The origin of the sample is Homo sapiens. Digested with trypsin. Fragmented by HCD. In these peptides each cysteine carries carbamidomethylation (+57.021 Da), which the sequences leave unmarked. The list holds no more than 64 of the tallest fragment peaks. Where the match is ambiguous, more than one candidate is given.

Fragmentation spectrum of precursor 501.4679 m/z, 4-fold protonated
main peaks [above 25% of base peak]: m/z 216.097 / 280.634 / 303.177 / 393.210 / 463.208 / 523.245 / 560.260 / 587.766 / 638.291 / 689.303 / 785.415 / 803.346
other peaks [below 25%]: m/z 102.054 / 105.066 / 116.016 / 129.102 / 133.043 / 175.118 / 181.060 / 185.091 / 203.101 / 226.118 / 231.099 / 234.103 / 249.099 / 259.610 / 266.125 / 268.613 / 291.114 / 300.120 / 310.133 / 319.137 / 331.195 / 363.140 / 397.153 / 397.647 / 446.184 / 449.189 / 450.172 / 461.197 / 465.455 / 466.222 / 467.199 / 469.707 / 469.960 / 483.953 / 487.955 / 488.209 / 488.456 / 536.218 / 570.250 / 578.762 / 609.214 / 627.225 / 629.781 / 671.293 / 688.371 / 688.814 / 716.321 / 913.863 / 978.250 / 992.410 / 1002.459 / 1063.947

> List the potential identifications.
QHNSCTTENKNEPCGAR (confident)

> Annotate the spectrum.
immonium E	102.054
immonium C(cam)	133.043
y1	175.118
int. TT-H2O	185.091
int. TT	203.101
int. TE	231.099
b4(2+)	234.103
b2-NH3	249.099
b2	266.125
y5(2+)	280.634
y3	303.177
b3-NH3	363.140
y4-NH3	446.184
b4-H2O	449.189
b4-NH3	450.172
y4	463.208
y8(2+)	466.222
b4	467.199
y9(2+)	523.245
y5	560.260
y10-H2O(2+)	578.762
y10(2+)	587.766
b5-H2O	609.214
b5	627.225
y11-NH3(2+)	629.781
y11(2+)	638.291
y6-H2O	671.293
y12(2+)	688.814
y6	689.303
y7	803.346

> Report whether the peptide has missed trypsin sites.
1 left uncut: after K10.